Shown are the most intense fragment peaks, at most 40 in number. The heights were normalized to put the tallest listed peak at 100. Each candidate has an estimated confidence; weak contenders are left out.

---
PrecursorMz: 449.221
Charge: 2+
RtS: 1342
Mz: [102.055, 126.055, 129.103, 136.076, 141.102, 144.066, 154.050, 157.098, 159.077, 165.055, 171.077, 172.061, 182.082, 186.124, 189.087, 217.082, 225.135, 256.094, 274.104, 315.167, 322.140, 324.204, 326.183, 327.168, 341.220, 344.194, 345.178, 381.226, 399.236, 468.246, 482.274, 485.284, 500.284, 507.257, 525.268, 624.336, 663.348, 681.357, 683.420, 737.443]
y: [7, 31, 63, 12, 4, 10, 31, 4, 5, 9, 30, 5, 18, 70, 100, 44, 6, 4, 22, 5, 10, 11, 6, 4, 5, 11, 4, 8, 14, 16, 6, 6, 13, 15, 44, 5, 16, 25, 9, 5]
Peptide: SEGVGKGTY
Posterior probability: 99%
Next best: none in contention
Modified residues: none; Backbone bonds with an ion: 5 of 8; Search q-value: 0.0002; From protein: WD repeat-containing protein 7 (WDR7, Q9Y4E6); Species: Homo sapiens; Neutral mass: 896.427 Da; Order taken from the database: S1-E2, K6-T8
Peak annotations:
* 102.055 = E immonium
* 129.103 = int. GV-CO
* 136.076 = Y immonium
* 157.098 = int. GV
* 159.077 = int. GT
* 182.082 = y1
* 186.124 = int. GK
* 189.087 = a2
* 217.082 = b2
* 256.094 = b3-H2O
* 274.104 = b3
* 322.140 = y3-H2O
* 344.194 = int. GKGT
* 468.246 = y4
* 507.257 = y5-H2O
* 525.268 = y5
* 624.336 = y6
* 663.348 = y7-H2O
* 681.357 = y7

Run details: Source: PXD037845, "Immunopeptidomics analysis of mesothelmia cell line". The sample material stems from Homo sapiens. Digestion protocol: none (no protease). The spectra were recorded on Orbitrap Fusion.